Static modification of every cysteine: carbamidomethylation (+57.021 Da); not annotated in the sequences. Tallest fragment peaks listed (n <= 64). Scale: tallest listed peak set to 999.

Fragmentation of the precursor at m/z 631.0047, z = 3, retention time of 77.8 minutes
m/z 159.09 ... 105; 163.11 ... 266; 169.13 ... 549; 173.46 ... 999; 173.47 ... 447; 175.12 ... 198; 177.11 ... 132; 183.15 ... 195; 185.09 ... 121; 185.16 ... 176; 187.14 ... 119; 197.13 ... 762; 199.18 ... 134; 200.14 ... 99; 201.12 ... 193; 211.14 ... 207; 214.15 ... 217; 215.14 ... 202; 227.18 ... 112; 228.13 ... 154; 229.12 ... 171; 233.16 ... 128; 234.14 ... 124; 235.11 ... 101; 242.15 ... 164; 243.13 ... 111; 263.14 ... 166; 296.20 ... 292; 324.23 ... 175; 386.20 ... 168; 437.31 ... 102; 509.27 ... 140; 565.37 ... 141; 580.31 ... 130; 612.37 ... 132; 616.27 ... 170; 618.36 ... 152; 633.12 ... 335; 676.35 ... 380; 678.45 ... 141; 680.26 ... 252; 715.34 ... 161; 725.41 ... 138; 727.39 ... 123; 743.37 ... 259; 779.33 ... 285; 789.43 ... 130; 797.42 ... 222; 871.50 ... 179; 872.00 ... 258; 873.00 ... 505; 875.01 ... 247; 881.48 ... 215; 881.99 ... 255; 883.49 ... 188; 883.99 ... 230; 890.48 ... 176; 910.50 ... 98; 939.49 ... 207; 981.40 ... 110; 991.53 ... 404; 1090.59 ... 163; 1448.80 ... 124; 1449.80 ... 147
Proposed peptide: QIPLIIFSSLVNDEM[+15.9949]R
Probability correct: 90%
Chemical formula: C84H139N21O26S; Theoretical neutral mass: 1889.9921 Da; Mass error: +0.1 ppm; Matched intensity: 12%; Backbone bonds with an ion: 6 of 15; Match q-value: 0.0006
Peak annotations:
m/z 159.09 ... 105 = ?; 163.11 ... 266 = ?; 169.13 ... 549 = ?; 173.46 ... 999 = ?; 173.47 ... 447 = ?; 175.12 ... 198 = y1; 177.11 ... 132 = ?; 183.15 ... 195 = ?; 185.09 ... 121 = ?; 185.16 ... 176 = ?; 187.14 ... 119 = ?; 197.13 ... 762 = ?; 199.18 ... 134 = ?; 200.14 ... 99 = ?; 201.12 ... 193 = ?; 211.14 ... 207 = ?; 214.15 ... 217 = a2; 215.14 ... 202 = ?; 227.18 ... 112 = ?; 228.13 ... 154 = ?; 229.12 ... 171 = ?; 233.16 ... 128 = ?; 234.14 ... 124 = ?; 235.11 ... 101 = ?; 242.15 ... 164 = b2; 243.13 ... 111 = ?; 263.14 ... 166 = ?; 296.20 ... 292 = ?; 324.23 ... 175 = ?; 386.20 ... 168 = ?; 437.31 ... 102 = ?; 509.27 ... 140 = ?; 565.37 ... 141 = b5; 580.31 ... 130 = ?; 612.37 ... 132 = ?; 616.27 ... 170 = y5-CH4SO; 618.36 ... 152 = ?; 633.12 ... 335 = ?; 676.35 ... 380 = ?; 678.45 ... 141 = b6; 680.26 ... 252 = y5; 715.34 ... 161 = y6-CH4SO; 725.41 ... 138 = ?; 727.39 ... 123 = ?; 743.37 ... 259 = ?; 779.33 ... 285 = y6; 789.43 ... 130 = ?; 797.42 ... 222 = ?; 871.50 ... 179 = ?; 872.00 ... 258 = ?; 873.00 ... 505 = ?; 875.01 ... 247 = ?; 881.48 ... 215 = ?; 881.99 ... 255 = ?; 883.49 ... 188 = ?; 883.99 ... 230 = ?; 890.48 ... 176 = ?; 910.50 ... 98 = ?; 939.49 ... 207 = ?; 981.40 ... 110 = ?; 991.53 ... 404 = ?; 1090.59 ... 163 = ?; 1448.80 ... 124 = ?; 1449.80 ... 147 = ?

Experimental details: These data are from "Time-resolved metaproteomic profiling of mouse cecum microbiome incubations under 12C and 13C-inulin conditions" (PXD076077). The digest was prepared with trypsin. Acquisition: HCD on Orbitrap Fusion.